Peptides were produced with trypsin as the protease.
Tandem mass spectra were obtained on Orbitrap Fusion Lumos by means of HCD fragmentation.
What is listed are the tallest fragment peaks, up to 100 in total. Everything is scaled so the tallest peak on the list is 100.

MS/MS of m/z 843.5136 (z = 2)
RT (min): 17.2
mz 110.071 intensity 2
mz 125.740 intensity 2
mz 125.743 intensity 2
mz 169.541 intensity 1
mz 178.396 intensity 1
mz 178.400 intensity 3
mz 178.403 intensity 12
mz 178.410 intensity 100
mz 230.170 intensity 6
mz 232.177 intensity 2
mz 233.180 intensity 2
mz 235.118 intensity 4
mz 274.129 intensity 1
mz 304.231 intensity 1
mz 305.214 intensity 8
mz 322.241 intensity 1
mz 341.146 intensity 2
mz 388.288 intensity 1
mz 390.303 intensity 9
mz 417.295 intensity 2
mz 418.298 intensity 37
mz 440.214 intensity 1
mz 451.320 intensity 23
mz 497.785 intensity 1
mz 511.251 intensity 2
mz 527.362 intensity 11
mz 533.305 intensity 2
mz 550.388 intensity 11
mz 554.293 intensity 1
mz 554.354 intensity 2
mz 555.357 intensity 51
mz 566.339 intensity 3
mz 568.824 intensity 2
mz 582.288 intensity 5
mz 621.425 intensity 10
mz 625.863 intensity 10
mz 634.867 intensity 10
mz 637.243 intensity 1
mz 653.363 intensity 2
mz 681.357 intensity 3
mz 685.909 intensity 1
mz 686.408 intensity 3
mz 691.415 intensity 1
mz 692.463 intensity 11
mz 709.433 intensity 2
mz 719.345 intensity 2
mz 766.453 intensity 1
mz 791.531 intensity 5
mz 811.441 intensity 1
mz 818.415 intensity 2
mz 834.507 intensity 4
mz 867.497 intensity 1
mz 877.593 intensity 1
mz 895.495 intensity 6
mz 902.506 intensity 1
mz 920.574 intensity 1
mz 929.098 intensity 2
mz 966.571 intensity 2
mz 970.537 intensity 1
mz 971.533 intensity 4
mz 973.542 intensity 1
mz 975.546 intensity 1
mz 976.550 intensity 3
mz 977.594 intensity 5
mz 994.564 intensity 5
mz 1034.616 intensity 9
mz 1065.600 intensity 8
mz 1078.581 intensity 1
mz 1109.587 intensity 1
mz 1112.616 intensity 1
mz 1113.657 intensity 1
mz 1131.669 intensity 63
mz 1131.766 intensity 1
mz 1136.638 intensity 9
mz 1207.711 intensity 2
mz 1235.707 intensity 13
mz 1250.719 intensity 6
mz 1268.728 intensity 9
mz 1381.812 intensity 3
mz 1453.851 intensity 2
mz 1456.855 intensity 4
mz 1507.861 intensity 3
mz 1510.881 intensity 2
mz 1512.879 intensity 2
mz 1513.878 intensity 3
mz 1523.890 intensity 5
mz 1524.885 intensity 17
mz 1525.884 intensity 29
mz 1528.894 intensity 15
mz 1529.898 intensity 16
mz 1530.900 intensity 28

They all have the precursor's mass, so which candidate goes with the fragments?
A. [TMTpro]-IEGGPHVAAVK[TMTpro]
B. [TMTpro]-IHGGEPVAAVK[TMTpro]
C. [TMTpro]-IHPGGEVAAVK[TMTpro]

C
The counts of b and y ions that match are 16 for A, 19 for B and 24 for C.

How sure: high, 99%
Labelled peaks: 1131.669 = y9 | 555.357 = b2 | 418.298 = b1 | 451.320 = y1 | 1235.707 = b10 | 527.362 = a2 | 550.388 = y2 | 692.463 = y4 | 634.867 = y10++ | 625.863 = y10-H2O++ | 621.425 = y3 | 390.303 = a1 | 1136.638 = b9 | 1034.616 = y8 | 1268.728 = y10 | 305.214 = intact tag | 1065.600 = b8 | 895.495 = b6 | 1250.719 = y10-H2O | 791.531 = y5 | 994.564 = b7 | 977.594 = y7 | 834.507 = p-H2O++ | 235.118 = int. HP | 566.339 = y9++ | 976.550 = b7-H2O | 341.146 = int. PGGE | 533.305 = b8++ | 511.251 = int. PGGEVA | 966.571 = a7 | 709.433 = b4 | 1207.711 = a10 | 568.824 = b9++ | 110.071 = immonium H | 920.574 = y6 | 440.214 = int. PGGEV | 1113.657 = y9-H2O | 691.415 = b4-H2O | 766.453 = b5 | 497.785 = b7++ | 867.497 = a6